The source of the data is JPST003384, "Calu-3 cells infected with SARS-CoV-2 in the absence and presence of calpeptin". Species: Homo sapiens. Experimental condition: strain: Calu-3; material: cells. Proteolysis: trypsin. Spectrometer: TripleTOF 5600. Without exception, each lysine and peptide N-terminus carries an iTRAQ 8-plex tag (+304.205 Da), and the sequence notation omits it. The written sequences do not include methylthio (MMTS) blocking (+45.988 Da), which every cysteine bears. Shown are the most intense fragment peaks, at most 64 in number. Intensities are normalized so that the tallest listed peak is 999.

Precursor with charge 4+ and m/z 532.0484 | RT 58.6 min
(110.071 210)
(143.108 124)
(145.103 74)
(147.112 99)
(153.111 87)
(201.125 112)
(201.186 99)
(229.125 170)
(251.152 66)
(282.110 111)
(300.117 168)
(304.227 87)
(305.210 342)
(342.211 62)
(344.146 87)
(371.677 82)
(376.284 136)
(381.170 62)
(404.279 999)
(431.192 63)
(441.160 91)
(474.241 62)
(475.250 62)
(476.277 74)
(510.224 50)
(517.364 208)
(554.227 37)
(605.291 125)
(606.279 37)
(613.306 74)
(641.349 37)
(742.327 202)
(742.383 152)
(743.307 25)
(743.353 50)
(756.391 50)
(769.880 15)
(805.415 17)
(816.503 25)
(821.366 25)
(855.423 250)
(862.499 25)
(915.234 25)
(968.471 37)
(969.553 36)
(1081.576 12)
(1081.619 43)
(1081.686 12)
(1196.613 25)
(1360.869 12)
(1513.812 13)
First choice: VLPSDLDLLLHMNNAR (99%)
Formula: C86[13C]7H157N26[15N]O27S; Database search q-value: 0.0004; Protein match: Protein THEM6 (THEM6, Q8WUY1); Residues: 54-69; Species: Homo sapiens; Neutral mass: 2124.164 Da
Identified fragments: 110.071: Imm-H; 251.152: internal LH; 282.110: internal PSD-H2O; 300.117: internal PSD; 305.210: intact tag; 344.146: internal DLD; 371.677: y6^2+; 376.284: a1; 404.279: b1; 474.241: y4; 517.364: b2; 605.291: y5; 742.327: y6; 756.391: y13^2+; 855.423: y7; 1081.576: y9; 1196.613: y10